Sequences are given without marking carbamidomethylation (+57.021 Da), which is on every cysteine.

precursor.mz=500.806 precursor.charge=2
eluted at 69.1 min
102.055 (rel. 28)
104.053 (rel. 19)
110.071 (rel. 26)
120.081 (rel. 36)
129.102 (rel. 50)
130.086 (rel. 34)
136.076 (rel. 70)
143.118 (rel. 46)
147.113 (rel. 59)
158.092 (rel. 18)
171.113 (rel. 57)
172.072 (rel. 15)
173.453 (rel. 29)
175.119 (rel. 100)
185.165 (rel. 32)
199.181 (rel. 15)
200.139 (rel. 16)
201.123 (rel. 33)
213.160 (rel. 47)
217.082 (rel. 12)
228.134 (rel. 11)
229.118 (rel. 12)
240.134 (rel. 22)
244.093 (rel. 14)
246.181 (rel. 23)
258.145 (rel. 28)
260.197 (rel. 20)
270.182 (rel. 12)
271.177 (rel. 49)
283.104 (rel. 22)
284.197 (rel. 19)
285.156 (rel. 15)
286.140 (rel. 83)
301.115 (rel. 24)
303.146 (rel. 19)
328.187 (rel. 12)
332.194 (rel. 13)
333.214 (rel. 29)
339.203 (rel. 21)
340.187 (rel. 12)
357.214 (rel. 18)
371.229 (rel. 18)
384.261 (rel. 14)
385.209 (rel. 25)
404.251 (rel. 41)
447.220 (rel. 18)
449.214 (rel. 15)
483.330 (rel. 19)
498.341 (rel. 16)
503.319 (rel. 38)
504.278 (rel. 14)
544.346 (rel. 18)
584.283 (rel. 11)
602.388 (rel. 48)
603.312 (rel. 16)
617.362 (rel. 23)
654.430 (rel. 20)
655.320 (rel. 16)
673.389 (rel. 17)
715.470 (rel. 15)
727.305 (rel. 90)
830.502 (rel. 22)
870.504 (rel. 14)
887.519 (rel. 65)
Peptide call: IGDIVVASVK, probability 99%
Chemical formula: C45H81N11O14
Intensity explained: 39%
Bonds covered: 9 of 9
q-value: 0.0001
Protein match: Large ribosomal subunit protein uL14 (rplN, Q8RIG5)
Order not shown by the fragments: none
Peaks accounted for:
m/z 147.113: y(1)
m/z 246.181: y(2)
m/z 333.214: y(3)
m/z 404.251: y(4)
m/z 503.319: y(5)
m/z 602.388: y(6)
m/z 715.470: y(7)
m/z 830.502: y(8)
m/z 887.519: y(9)
m/z 171.113: b(2)
m/z 286.140: b(3)
m/z 129.102: y(1)-H2O
m/z 130.086: y(1)-NH3
m/z 143.118: a(2)
m/z 258.145: a(3)
m/z 270.182: internal-VVA
m/z 328.187: internal-DIV
m/z 357.214: internal-VVAS
m/z 385.209: internal-GDIV
Apparently also in the isolation window: YREYDVEGNLLK, 3+, precursor 500.26. Ions: y(2) 260.197, b(3) 449.214, y(5) 544.346, y(6) 673.389, b(5) 727.305

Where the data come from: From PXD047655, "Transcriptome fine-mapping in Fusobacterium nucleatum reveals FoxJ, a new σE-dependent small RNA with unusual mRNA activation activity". The sample under study is from Fusobacterium nucleatum subsp. nucleatum ATCC 23726. Sample details: strain: ATCC 23726; material: cells; genome: NZ_CP028109.1. The protease used was trypsin. Acquisition details: instrument Orbitrap Fusion, fragmentation HCD.